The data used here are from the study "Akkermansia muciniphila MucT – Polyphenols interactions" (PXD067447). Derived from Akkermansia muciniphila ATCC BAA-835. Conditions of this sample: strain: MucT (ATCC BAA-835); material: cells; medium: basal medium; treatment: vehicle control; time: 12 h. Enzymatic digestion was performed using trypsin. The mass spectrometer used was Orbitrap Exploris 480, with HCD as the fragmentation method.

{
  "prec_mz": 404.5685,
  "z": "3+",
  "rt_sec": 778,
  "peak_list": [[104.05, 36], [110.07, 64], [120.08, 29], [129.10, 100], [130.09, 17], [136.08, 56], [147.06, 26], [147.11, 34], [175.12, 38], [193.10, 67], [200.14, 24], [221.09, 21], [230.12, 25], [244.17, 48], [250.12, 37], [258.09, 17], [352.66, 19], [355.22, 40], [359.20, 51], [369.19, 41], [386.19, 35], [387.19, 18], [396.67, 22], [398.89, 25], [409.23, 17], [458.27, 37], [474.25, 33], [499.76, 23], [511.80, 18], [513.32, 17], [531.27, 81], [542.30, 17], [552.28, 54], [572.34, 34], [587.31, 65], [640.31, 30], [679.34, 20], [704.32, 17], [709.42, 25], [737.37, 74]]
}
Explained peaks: 147.11 (y1 +K), 244.17 (y2 +P), 572.34 (y6), 542.30 (y10^2), 129.10 (y1-H2O), 130.09 (y1-NH3), 737.37 (b7-NH3), 369.19 (b7-NH3^2), 398.89 (parent-NH3^3), 110.07 (H immonium), 120.08 (F immonium)
Ranked matches:
* KNIFHGGITPK 90%
Modifications: none
Formula: C56H90N16O14
Calculated monoisotopic mass: 1210.6822 Da
Backbone bonds with an ion: 4 of 10
Organism: Akkermansia muciniphila